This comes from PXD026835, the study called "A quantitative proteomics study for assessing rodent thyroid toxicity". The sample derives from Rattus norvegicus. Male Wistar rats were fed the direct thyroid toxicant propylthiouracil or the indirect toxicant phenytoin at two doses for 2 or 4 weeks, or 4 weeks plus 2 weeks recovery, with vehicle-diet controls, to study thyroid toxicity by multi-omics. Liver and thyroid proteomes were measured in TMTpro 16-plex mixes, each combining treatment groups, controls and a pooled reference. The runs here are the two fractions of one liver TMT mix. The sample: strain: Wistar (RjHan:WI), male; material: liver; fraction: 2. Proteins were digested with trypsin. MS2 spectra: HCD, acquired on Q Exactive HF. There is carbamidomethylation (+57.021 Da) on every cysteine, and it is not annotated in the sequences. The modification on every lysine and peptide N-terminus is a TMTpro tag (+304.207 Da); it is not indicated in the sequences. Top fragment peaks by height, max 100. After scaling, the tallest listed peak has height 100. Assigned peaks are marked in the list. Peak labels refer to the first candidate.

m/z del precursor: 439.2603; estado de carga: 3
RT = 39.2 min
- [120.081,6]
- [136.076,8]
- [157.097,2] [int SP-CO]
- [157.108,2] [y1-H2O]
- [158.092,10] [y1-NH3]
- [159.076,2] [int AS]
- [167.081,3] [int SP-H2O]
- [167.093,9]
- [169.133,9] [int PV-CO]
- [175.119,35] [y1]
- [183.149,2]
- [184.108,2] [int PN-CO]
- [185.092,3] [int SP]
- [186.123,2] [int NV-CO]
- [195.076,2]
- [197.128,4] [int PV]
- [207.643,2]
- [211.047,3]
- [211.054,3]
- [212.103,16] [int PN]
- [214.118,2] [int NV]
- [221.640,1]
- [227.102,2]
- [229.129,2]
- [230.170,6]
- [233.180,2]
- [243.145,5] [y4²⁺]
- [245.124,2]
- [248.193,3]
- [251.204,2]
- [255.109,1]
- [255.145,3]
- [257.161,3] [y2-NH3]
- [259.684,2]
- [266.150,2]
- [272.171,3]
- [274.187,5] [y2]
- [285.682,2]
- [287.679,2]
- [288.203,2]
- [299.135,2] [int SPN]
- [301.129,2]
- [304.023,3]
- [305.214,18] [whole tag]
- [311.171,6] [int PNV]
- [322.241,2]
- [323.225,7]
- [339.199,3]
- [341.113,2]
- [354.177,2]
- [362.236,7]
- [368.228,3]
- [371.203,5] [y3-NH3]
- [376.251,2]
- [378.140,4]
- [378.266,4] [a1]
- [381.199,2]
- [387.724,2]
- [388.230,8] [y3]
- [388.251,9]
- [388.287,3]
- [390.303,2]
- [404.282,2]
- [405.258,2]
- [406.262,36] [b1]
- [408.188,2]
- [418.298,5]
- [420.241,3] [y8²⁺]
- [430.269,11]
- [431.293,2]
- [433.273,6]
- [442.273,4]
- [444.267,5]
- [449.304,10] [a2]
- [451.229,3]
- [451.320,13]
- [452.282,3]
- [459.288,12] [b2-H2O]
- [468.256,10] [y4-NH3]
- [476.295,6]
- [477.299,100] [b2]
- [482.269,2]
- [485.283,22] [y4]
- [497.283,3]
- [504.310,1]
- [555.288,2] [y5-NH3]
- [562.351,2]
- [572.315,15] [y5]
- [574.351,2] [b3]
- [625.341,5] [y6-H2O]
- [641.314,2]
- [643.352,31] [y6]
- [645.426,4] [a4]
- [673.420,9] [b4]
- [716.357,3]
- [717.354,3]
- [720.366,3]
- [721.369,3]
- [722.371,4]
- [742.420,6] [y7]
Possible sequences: {"TAPVASPNVR": 0.99}
Mods: only the fixed ones; Elemental formula: C51[13C]7H99N15[15N]2O17; Explained intensity: 66%; Cleavages seen: 9 of 9; From protein: Pyruvate carboxylase, mitochondrial (Pc, P52873); Position in protein: 21-30; Protein's organism: Rattus norvegicus; Precursor neutral mass: 1314.759 Da; Residues the ladder does not order: none